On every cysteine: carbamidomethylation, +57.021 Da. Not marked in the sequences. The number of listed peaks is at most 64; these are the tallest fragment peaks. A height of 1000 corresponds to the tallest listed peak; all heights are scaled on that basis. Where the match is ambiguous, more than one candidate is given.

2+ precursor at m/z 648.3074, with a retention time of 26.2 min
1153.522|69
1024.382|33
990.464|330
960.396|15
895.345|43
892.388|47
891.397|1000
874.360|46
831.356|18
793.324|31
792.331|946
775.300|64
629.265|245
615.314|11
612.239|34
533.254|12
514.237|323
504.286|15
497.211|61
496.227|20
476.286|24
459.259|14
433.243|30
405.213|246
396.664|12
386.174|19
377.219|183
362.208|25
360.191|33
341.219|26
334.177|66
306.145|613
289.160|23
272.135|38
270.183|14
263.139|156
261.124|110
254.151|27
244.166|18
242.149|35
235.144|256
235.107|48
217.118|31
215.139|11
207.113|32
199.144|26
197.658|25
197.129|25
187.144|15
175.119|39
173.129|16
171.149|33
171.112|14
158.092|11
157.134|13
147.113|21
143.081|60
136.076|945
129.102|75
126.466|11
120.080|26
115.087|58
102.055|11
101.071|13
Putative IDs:
#1 AAYVVYDQD(-h2o)NR - 90%
Mods: dehydration on D9 | Calculated monoisotopic mass: 1294.5942 Da | Error: +4.7 ppm | Matched intensity: 89% | Backbone bonds with an ion: 9 of 10 | Source protein: Peptidase A1 domain-containing protein (SMACR_03889, A0A8S8ZQ20) | Residues: 386-396 | Neutral mass: 1294.600 Da | Residues the ladder does not order: none
Assignments:
| m/z | ion |
|---|---|
| 101.071 | imm Q |
| 115.087 | a2 |
| 136.076 | imm Y |
| 143.081 | b2 |
| 158.092 | y1-NH3 |
| 171.149 | internal VV-CO |
| 175.119 | y1 |
| 199.144 | internal VV |
| 207.113 | internal AY-CO |
| 235.107 | internal AY |
| 235.144 | internal YV-CO |
| 263.139 | internal YV |
| 272.135 | y2-NH3 |
| 289.160 | y2 |
| 306.145 | b3 |
| 334.177 | internal AYV |
| 362.208 | internal YVV |
| 377.219 | a4 |
| 386.174 | y3 |
| 396.664 | y6++ |
| 405.213 | b4 |
| 433.243 | internal AYVV |
| 476.286 | a5 |
| 496.227 | y4-H2O |
| 497.211 | y4-NH3 |
| 504.286 | b5 |
| 514.237 | y4 |
| 612.239 | y5-NH3 |
| 629.265 | y5 |
| 775.300 | y6-NH3 |
| 792.331 | y6 |
| 874.360 | y7-NH3 |
| 891.397 | y7 |
| 990.464 | y8 |
| 1153.522 | y9 |

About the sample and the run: Derived from Sordaria macrospora. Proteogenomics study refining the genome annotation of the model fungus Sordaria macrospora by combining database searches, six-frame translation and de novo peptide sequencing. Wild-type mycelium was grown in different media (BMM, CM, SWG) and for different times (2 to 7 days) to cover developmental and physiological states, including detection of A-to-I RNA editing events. Recorded for this sample: strain: R19027 (wild type); genotype: wild type; genome: PRJNA391581; material: mycelium; time: 7 days; medium: BMM liquid medium; method: trypsin digestion, pH 8. Proteolysis was carried out with trypsin.